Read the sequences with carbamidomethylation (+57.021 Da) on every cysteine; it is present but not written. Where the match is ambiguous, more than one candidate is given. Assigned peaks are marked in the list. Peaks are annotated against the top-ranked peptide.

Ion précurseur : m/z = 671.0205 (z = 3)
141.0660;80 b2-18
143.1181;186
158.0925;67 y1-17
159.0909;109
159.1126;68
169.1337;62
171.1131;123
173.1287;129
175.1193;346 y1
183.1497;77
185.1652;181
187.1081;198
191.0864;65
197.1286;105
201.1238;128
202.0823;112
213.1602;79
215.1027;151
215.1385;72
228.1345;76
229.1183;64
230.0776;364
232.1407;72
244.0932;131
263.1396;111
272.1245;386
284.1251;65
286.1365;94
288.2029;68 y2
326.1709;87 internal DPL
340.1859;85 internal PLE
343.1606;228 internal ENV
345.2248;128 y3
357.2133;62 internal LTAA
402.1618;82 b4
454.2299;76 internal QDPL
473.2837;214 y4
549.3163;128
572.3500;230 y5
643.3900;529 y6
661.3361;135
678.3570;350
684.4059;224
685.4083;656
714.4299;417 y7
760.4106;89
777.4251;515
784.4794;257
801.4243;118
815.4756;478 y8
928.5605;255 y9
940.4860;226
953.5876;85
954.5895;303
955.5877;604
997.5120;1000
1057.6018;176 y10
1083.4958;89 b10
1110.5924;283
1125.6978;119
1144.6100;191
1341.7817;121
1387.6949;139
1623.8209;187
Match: GTQDPLENVELTAAVQGLR [99%]
Formula: C85H143N25O31 | Calculated monoisotopic mass: 2010.0382 Da | Precursor mass error: +0.7 ppm | Protein: Trypsin-co-occurring domain-containing protein (SRIMR7_08355, A0ABY3YXE1) | Organism: Streptomyces rimosus | Precursor neutral mass: 2010.040 Da

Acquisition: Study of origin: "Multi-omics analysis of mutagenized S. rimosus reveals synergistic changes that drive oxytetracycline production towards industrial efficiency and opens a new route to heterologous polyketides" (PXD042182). The sample analysed here came from Streptomyces rimosus subsp. rimosus. The peptides come from proteins digested with trypsin. Instrument = Q Exactive HF. The software merged each recognised isotope cluster into one peak at charge 1.